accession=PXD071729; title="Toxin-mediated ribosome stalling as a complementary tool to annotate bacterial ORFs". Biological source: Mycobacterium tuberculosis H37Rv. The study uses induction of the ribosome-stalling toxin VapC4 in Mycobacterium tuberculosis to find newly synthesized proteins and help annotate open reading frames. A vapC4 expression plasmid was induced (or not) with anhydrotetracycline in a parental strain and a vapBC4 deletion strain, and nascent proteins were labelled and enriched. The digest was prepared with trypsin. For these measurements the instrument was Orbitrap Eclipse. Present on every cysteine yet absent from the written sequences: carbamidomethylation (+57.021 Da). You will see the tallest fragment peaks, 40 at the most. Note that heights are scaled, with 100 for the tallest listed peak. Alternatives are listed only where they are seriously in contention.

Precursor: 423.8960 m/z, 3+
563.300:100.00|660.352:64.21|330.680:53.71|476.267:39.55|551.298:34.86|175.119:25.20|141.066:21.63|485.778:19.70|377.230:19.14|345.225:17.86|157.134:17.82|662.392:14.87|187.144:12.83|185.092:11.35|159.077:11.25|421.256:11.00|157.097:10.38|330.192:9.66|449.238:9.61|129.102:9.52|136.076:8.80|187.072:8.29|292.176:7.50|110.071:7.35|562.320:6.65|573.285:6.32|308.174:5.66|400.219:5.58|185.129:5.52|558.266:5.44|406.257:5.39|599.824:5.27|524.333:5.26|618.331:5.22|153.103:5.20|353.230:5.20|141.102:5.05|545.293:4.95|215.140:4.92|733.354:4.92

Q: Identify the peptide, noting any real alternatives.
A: APMEQATPLRR
Probability: 99%
Close rivals: -

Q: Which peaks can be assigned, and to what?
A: 141.102 a2 | 175.119 y1 | 400.219 y10+++ | 421.256 y7++ | 485.778 y8++ | 524.333 y4-NH3 | 551.298 y9++ | 599.824 y10++